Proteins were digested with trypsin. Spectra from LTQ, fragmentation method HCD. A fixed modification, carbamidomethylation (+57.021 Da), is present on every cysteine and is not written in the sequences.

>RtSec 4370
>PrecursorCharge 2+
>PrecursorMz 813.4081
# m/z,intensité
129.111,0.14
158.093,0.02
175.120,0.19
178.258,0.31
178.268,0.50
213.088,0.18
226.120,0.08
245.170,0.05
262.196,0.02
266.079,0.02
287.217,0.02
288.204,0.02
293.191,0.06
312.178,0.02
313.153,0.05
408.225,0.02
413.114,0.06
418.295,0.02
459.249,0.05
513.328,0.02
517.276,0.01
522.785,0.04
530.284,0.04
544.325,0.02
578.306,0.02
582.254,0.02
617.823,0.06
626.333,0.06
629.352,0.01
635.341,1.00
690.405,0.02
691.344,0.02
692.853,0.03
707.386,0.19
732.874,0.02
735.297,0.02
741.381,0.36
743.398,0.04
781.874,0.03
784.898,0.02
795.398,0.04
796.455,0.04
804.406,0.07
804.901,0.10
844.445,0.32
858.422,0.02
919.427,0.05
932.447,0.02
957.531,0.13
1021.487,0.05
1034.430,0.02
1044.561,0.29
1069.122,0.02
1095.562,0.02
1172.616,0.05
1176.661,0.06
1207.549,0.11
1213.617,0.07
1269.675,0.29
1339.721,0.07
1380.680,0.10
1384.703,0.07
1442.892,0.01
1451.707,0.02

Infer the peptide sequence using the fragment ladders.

The 2+ precursor at m/z 813.4081 corresponds to a neutral mass of 1624.802 Da.

y series (read from the C-terminus; start 19.018, water plus a proton):
y1 175.120: +156.102 = R
y2 288.204: +113.084 = L/I
y(n) 544.325: +256.121 = tentatively Q + Q
y(n) 707.386: +163.061 = Y
y(n) 844.445: +137.059 = H
y(n) 957.531: +113.086 = L/I
y(n) 1044.561: +87.030 = S
y(n) 1172.616: +128.055 = Q
y(n) 1269.675: +97.059 = P
y(n) 1384.703: +115.028 = D
Beyond the last y ion, up to the whole peptide (MH+): 241.11 = a gap (residues unknown)

In the b series, reading runs from the N-terminus and begins at a proton (1.007):
b(n) 582.254: +581.247 = a gap (residues unknown)
b(n) 919.427: +337.173 = a gap (residues unknown)
b(n) 1451.707: +532.280 = a gap (residues unknown)
From the end of the b ladder to the whole peptide (MH+, less water): 156.09 = R

Sequence with mass gaps: (241.11 Da)DPQSLHY(256.121 Da)LR. Leu and Ile weigh the same, so both are written L.

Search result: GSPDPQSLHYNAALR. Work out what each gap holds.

GSP weighs 241.106, for the gap of 241.11.
NAA weighs 256.117, for the gap of 256.121.
Its calculated mass is 1624.796 Da, and the precursor gives 1624.802.

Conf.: 0.99
Identified fragments:
175.120 → y1
288.204 → y2
544.325 → y5
707.386 → y6
844.445 → y7
957.531 → y8
1044.561 → y9
522.785 → y9²⁺
1172.616 → y10
1269.675 → y11
635.341 → y11²⁺
1384.703 → y12
692.853 → y12²⁺
741.381 → y13²⁺
784.898 → y14²⁺
582.254 → b6
919.427 → b9
1451.707 → b14
158.093 → y1-NH3
578.306 → y10-NH3²⁺
626.333 → y11-H2O²⁺
732.874 → y13-NH3²⁺
804.406 → prec-H2O²⁺
804.901 → prec-NH3²⁺
213.088 → internal PD
226.120 → internal PQ
313.153 → internal PQS